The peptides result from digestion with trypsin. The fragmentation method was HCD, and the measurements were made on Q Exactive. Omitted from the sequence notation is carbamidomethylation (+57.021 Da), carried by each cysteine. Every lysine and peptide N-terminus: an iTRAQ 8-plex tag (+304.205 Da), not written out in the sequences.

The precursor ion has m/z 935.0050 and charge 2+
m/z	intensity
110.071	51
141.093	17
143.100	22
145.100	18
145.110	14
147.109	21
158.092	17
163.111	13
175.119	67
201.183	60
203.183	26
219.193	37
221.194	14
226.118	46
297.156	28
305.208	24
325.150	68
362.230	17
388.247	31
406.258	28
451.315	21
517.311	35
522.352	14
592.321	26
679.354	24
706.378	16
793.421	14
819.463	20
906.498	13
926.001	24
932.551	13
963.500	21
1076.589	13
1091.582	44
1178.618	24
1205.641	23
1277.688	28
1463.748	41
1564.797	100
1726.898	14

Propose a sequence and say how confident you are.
{"TGESVGQLFESLAAR": "99%"}

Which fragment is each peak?
158.092  y1-NH3+
175.119  y1+
406.258  b1+
517.311  y5+
592.321  b3+
679.354  b4+
793.421  y7+
906.498  y8+
926.001  parent-H2O++
963.500  b7+
1076.589  b8+
1091.582  y10+
1205.641  b9-H2O+
1277.688  y12+
1463.748  y14+

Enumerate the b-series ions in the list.
b1, b3, b4, b7 and b8.

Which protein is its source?
Uncharacterized protein (PCOR1329_LOCUS1251, A0ABN9PEC7, Prorocentrum cordatum), residues 85 to 99.

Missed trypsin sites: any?
Missed cleavages: none.

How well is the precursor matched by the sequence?
Since the calculated m/z is 935.0046, the error works out to +0.4 ppm.